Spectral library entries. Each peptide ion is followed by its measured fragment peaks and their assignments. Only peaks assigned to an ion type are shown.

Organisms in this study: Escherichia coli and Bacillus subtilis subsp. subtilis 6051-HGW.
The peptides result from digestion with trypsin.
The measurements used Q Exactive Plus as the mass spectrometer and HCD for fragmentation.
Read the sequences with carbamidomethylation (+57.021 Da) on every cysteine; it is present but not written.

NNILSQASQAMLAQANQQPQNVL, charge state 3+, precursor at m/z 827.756
186.124 14 internal-NV-28
200.103 6 internal-QA
212.067 19 b2-17
214.119 11 internal-NV
226.119 35 internal-QP
229.093 96 b2
231.169 11 y2
243.109 4 internal-NQ
287.135 5 internal-SQA
314.145 5 internal-QAN
314.182 7 a3
325.151 11 b3-17
340.161 53 internal-PQN
342.177 100 b3
371.167 10 internal-NQQ
438.233 4 b4-17
439.229 52 internal-PQNV
442.204 6 internal-QANQ
455.260 21 b4
542.296 6 b5
553.299 15 y5-17
570.329 53 y5
652.343 4 b6-18
670.346 4 b6
724.369 6 b7-17
741.391 13 b7
940.479 4 y8
956.473 11 b9
1009.501 6 b10-18
1010.486 6 b10-17
1011.515 4 y9
1027.515 41 b10
1140.541 4 b11-18
1141.539 6 b11-17
1158.568 15 b11
Assignment confidence: 99%